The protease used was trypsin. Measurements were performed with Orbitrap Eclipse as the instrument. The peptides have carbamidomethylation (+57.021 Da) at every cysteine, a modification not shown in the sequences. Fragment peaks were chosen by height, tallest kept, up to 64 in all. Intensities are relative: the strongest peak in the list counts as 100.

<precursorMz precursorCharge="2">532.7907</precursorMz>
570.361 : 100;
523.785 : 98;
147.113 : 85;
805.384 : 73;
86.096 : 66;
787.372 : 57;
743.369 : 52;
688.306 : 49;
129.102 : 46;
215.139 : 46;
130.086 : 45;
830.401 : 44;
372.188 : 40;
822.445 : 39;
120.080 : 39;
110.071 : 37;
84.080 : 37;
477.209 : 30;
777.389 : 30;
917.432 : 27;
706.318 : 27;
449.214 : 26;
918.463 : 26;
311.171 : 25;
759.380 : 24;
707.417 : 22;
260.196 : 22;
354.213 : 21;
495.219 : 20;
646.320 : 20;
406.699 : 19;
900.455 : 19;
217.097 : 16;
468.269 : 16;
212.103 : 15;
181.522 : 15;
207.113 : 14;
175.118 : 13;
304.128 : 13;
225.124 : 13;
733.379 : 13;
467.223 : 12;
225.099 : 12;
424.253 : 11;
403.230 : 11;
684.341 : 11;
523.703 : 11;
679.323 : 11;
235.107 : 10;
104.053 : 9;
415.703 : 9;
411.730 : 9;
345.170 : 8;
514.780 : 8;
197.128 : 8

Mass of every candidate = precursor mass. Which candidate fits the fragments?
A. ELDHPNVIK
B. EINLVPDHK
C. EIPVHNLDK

Pick A, ELDHPNVIK. The counts of b and y ions that match are 12 for A, 5 for B and 5 for C.

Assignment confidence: very high
Peak identities: 84.080: immonium K-NH3, 86.096: immonium L/I, 110.071: immonium H, 129.102: y1-H2O+, 130.086: y1-NH3+, 147.113: y1+, 212.103: internal PN, 215.139: a2+, 225.124: b2-H2O+, 260.196: y2+, 311.171: internal PNV, 354.213: y6++, 411.730: y7++, 424.253: internal PNVI, 467.223: a4+, 468.269: y8++, 477.209: b4-H2O+, 495.219: b4+, 523.785: p-H2O++, 570.361: y5+, 688.306: b6-H2O+, 706.318: b6+, 707.417: y6+, 777.389: a7+, 787.372: b7-H2O+, 805.384: b7+, 822.445: y7+, 900.455: b8-H2O+, 918.463: b8+
Probable second peptide in the scan: FSSPDQVER (2+), giving 175.118: y1+, 235.107: b2+, 403.230: y3+, 743.369: y6+, 830.401: y7+, 917.432: y8+